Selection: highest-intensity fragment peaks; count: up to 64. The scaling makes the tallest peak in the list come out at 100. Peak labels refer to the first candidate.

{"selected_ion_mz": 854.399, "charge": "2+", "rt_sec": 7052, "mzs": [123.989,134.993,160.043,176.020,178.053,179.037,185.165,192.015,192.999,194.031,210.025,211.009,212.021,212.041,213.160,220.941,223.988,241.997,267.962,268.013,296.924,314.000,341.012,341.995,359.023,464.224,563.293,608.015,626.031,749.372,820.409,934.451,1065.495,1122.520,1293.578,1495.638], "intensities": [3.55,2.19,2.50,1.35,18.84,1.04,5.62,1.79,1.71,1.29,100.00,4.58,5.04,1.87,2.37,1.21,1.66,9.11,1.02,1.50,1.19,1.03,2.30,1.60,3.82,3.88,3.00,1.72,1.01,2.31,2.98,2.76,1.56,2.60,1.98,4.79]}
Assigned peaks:
464.224 y3 +AW[+31.9898]R
563.293 y4 +V
749.372 y5 +W
820.409 y6 +A
934.451 y7 +N
1065.495 y8 +M
1122.520 y9 +G
1293.578 y11 +GN
1495.638 y13 +SD
213.160 b2 +IV
185.165 a2
Match: IVSDGNGMNAWVAW[+31.9898]R
Confidence in the match: good
Modifications: dioxidation on W14
Formula: C74H110N22O23S
Monoisotopic mass: 1706.7835 Da
Bonds covered: 9 of 14
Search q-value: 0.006
Protein: Lysozyme C (LYZ, P00698)
Taxon: Gallus gallus
Order taken from the database: I1-V2, S3-D4, G5-N6, A13-R15

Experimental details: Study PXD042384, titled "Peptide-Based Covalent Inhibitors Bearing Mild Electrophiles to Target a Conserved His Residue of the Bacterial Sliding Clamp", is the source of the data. Sampled organism(s): Escherichia coli. For digestion, trypsin was used. Spectra were acquired on Q Exactive.